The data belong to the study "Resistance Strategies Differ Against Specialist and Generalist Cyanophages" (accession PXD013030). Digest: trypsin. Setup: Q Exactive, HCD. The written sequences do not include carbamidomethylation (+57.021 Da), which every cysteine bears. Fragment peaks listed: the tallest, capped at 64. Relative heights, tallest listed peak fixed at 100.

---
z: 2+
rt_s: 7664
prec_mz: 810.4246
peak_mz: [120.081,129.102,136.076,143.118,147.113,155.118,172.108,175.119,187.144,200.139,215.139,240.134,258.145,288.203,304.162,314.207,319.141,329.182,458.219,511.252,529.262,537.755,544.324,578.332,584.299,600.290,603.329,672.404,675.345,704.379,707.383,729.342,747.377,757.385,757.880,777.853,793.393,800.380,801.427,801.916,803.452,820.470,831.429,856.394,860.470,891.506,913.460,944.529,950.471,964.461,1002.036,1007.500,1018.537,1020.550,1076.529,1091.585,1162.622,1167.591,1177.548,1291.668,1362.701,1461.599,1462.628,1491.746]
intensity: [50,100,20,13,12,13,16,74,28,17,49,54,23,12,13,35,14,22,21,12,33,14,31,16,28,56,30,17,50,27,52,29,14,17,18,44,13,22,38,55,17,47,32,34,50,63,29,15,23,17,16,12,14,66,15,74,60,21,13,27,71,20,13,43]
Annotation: 175.119 (y1 +R) | 288.203 (y2 +I) | 544.324 (y4 +QQ) | 707.383 (y5 +Y) | 820.470 (y6 +L) | 891.506 (y7 +A) | 1020.550 (y8 +E) | 1091.585 (y9 +A) | 1162.622 (y10 +A) | 1291.668 (y11 +E) | 1362.701 (y12 +A) | 1491.746 (y13 +E) | 258.145 (b2 +KE) | 329.182 (b3 +A) | 529.262 (b5 +EA) | 729.342 (b7 +AE) | 800.380 (b8 +A) | 913.460 (b9 +L) | 1076.529 (b10 +Y) | 240.134 (b2-H2O) | 511.252 (b5-H2O) | 801.916 (p-NH3^2) | 136.076 (imm. Y)
Best match: KEAEAAEALYQQIR [firm]
Mods: none | Elemental formula: C70H114N20O24 | Monoisotopic mass: 1618.8315 Da | Precursor mass error: +2.0 ppm | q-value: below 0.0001 | Precursor neutral mass: 1618.835 Da | Residues the ladder does not order: none